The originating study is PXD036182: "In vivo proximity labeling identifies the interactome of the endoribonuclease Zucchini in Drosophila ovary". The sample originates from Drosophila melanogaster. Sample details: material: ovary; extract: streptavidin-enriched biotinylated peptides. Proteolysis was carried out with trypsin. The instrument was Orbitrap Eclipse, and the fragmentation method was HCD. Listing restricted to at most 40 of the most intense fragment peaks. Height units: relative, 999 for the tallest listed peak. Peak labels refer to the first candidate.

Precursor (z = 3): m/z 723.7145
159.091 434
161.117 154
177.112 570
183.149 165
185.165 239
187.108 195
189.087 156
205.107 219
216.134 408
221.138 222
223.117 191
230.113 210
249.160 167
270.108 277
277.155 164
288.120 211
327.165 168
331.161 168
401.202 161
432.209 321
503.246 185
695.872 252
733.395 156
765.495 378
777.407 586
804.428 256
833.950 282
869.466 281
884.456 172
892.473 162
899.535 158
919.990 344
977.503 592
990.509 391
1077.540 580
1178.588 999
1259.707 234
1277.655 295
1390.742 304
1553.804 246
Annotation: {"y7": 733.395, "y8 +A": 804.428, "y9 +W": 990.509, "y10 +S": 1077.540, "y11 +T": 1178.588, "y12 +V": 1277.655, "y13 +L": 1390.742, "y13(2+)": 695.872, "y14 +Y": 1553.804, "y14(2+)": 777.407, "y15(2+) +I": 833.950, "y16(2+) +A": 869.466, "y17(2+) +T": 919.990, "y18(2+) +D": 977.503, "b2 +SK": 216.134, "b3 +D": 331.161, "b4 +T": 432.209, "b5 +A": 503.246, "b8 +IYL": 892.473, "int. TS": 189.087, "int. TQ": 230.113, "int. IY-CO": 249.160, "int. DTA-H2O": 270.108, "int. IY": 277.155, "int. DTA": 288.120, "int. DTAI": 401.202, "imm(W)": 159.091}
Shortlist:
  SKDTAIYLVTSWASRGGTQK: confident, 99%
Formula: C95H153N27O31
Calculated monoisotopic mass: 2168.1226 Da
Explained intensity: 74%
Cleavages seen: 12 of 19
From protein: Exportin-2 (Cse1, Q9XZU1)
Observed mass: 2168.122 Da
Residues the ladder does not order: S1-K2, S14-K20